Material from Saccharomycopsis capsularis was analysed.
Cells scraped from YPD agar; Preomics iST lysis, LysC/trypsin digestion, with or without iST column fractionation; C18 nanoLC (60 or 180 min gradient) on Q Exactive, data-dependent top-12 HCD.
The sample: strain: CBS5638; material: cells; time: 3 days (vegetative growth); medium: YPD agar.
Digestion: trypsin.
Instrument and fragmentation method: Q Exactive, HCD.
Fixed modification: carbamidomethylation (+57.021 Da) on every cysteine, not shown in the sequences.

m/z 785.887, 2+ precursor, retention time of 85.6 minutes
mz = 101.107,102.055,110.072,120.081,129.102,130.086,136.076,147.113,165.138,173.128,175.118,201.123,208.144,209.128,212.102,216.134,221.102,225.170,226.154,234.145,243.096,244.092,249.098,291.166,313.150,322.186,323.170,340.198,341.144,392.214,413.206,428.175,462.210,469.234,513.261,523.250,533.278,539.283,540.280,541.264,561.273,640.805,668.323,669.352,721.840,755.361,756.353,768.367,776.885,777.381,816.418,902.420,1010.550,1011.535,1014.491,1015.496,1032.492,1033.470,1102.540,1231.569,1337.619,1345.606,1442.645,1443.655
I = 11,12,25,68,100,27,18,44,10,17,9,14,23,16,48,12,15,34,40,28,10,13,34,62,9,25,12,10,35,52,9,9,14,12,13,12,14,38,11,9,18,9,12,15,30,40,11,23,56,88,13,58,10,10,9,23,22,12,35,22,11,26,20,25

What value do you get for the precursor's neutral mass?
1569.759 Da, which is the difference m/z − 1.00728 multiplied by 2.

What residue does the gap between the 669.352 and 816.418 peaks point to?
gap=147.066; residue=phenylalanine (F); residue mass=147.068

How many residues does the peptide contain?
Number of residues: 14.

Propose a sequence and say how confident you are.
KPNESIFSEFTGSK, 99%

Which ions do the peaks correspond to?
147.113 y1, 234.145 y2, 291.166 y3, 392.214 y4, 539.283 y5, 668.323 y6, 755.361 y7, 902.420 y8, 1015.496 y9, 1102.540 y10, 1231.569 y11, 1345.606 y12, 1442.645 y13, 721.840 y13^2, 226.154 b2, 340.198 b3, 469.234 b4, 669.352 b6, 816.418 b7, 1032.492 b9, 640.805 b11^2, 1337.619 b12, 129.102 y1-H2O, 130.086 y1-NH3, 216.134 y2-H2O, 208.144 b2-H2O, 209.128 b2-NH3, 322.186 b3-H2O, 323.170 b3-NH3, 1014.491 b9-H2O, 101.107 a1, 776.885 precursor-H2O^2, 777.381 precursor-NH3^2, 173.128 int(SI-CO), 201.123 int(SI), 212.102 int(PN), 244.092 int(NE), 341.144 int(PNE), 428.175 int(PNES), 102.055 E immonium, 120.081 F immonium, 1443.655 y13 isotope

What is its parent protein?
2-oxoglutarate dehydrogenase, mitochondrial (DASC09_060480, A0AAV5QVJ2, Saccharomycopsis crataegensis), residues 313 to 326.

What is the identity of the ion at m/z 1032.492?
The ion b9 gives the peak at m/z 1032.492; it corresponds to the first 9 residues (KPNESIFSE), charge 1+.

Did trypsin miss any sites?
Zero missed sites.